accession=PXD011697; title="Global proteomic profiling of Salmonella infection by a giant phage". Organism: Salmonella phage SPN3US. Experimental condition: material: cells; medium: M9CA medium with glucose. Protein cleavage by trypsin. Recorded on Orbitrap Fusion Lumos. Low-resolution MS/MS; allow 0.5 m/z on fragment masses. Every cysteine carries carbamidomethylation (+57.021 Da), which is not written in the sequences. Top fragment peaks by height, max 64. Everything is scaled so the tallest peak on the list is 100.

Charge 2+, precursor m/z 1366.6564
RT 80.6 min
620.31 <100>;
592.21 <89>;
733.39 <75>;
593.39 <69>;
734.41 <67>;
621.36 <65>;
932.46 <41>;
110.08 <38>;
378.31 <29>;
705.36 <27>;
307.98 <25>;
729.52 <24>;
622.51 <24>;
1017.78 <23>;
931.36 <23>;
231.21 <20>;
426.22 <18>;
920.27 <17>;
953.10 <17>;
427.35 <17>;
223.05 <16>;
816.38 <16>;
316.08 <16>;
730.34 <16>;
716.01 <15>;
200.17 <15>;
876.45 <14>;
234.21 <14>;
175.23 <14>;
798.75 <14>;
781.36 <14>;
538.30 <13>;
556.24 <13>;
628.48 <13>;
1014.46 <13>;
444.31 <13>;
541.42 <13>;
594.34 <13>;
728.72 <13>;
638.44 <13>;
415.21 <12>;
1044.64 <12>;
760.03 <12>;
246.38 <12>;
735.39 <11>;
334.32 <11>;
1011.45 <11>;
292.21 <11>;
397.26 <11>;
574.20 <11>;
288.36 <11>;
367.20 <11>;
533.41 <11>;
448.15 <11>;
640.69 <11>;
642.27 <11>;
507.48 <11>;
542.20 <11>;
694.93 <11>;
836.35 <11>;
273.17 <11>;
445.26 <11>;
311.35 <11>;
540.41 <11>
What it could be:
* (pyro)-QAQDGHLPTLNLTASTGISDTSYSGSK | 0.90
Modified residues: cyclisation to pyroglutamate on the N-terminus | Molecular formula: C115H182N32O45 | Precursor error: +1.7 ppm | Observed mass: 2731.298 Da | Residues whose order the peaks leave open: Q1-Q3, G5-H6, P8-D20, S24-G25, S26-K27
Identified fragments:
620.31,b6
592.21,a6
733.39,b7
110.08,imm H
378.31,y4
705.36,a7
729.52,y7
931.36,y9 or b9
426.22,b4
234.21,y2
628.48,y6
541.42,y5
1044.64,y10 or b10
273.17,y3-18
311.35,b3